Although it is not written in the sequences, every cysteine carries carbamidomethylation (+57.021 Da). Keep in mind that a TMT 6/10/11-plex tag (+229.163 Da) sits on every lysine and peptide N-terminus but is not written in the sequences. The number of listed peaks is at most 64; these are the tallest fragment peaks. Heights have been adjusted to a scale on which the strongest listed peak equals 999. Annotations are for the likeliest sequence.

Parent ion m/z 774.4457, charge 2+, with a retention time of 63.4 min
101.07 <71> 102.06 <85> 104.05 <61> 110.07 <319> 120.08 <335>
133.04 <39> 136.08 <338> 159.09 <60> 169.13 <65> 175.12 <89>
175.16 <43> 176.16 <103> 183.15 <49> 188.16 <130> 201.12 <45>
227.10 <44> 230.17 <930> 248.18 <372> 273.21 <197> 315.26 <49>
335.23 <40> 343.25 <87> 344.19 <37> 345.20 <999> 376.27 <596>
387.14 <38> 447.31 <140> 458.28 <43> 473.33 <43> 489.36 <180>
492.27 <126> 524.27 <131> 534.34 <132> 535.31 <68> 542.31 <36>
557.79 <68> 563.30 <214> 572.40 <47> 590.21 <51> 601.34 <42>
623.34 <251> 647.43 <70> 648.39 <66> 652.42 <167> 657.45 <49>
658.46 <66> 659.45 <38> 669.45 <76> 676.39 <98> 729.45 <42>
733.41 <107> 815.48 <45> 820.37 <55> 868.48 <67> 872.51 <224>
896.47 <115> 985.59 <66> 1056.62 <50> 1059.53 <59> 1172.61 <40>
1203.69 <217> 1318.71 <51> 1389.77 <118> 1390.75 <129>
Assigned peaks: {"376.27": "y1", "489.36": "y2", "652.42": "y3", "815.48": "y4", "872.51": "y5", "985.59": "y6", "1056.62": "y7", "1203.69": "y8", "345.20": "b1", "492.27": "b2", "563.30": "b3", "676.39": "b4", "733.41": "b5", "896.47": "b6", "1059.53": "b7", "1172.61": "b8", "535.31": "a3", "648.39": "a4", "868.48": "a6", "120.08": "immonium F", "136.08": "immonium Y", "230.17": "tag ion"}
Putative peptide: N[+0.9840]FAIGYYLK
How sure: 99%
Alternatives: none found
Modifications: deamidation on N1
Calculated mass: 1546.8801 Da
Precursor error: -2.1 ppm
Matched intensity: 58%
From protein: Glutaminase kidney isoform, mitochondrial (GLS, O94925)
Measured neutral mass: 1546.877 Da

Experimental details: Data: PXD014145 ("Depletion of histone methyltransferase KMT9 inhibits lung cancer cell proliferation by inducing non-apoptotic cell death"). organism=Homo sapiens. Conditions of this sample: strain: A549; material: cells; time: 3 days after transfection; medium: DMEM with 10% fetal calf serum; mixed conditions: siControl and siKMT9alpha knock-down, 4 replicates each. Protein cleavage by trypsin. Instrument: Q Exactive, HCD.